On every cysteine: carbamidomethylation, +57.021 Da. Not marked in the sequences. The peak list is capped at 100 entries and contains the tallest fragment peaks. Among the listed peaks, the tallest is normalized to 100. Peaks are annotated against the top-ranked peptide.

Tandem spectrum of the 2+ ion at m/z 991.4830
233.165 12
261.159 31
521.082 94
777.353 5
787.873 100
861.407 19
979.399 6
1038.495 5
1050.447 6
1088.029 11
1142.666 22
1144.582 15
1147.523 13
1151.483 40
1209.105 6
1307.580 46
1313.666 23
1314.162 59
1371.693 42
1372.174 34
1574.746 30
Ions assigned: 233.165: a2, 261.159: b2, 777.353: y7, 787.873: y16(2+), 861.407: y17(2+), 979.399: y9, 1050.447: y10, 1151.483: y11, 1307.580: y13, 1574.746: y16
Best candidate: FLFPGLGVTASDGQDSQSR
Conf.: fairly high, 90%
Could also be: none in contention
Elemental formula: C86H132N24O30
Theoretical neutral mass: 1980.9541 Da
Protein: Peptidase, TldD/PmbA family (PP_4949, Q88D78)
Position in protein: 171-189
Taxon: Pseudomonas putida
Measured neutral mass: 1980.951 Da
Order not shown by the fragments: F1-L2, P4-L6, G7-V8, S11-D12, G13-R19

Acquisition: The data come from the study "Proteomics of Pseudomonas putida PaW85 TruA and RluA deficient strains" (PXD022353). Taxonomy: Pseudomonas putida KT2440. Proteolysis was carried out with trypsin. These spectra were measured on LTQ Orbitrap XL.